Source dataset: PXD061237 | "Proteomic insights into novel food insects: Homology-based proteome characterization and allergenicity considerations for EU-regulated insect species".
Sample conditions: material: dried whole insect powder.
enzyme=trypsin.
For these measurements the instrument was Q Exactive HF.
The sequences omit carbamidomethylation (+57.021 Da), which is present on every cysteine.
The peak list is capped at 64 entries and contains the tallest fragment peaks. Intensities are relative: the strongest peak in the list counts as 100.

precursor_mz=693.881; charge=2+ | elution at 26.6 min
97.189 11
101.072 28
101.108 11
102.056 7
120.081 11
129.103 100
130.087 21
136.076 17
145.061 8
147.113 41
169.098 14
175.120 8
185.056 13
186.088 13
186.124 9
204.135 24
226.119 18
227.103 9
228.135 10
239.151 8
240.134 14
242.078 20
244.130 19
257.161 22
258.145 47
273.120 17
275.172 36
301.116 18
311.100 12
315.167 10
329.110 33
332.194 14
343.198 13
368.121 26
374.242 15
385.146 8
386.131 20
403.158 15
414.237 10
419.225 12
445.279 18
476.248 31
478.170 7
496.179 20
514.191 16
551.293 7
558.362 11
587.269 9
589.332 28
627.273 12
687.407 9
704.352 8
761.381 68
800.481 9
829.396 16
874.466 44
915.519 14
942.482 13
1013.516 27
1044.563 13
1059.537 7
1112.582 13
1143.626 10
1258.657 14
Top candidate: KDVEDLELAVQK 0.99
Modified residues: none
Theoretical neutral mass: 1385.7402 Da
Share of listed intensity explained: 47%
Bonds covered: 11 of 11
From protein: Myosin heavy chain isoform L (Mhc, A0A1B1NJ80)
Location: 959-970
Peak labels:
y1-H2O	129.10
y2-NH3	258.15
y1	147.11
y2	275.17
immonium Q	101.07
b9	1013.52
y2-H2O	257.16
y1-NH3	130.09
b2	244.13
y4	445.28
b2-H2O	226.12
b7	829.40
y3	374.24
y11	1258.66
y8	915.52
y9	1044.56
b8	942.48
b10	1112.58
b3	343.20
a1	101.11
y5	558.36
y10	1143.63
b2-NH3	227.10
y7	800.48
b5	587.27
y6	687.41
immonium E	102.06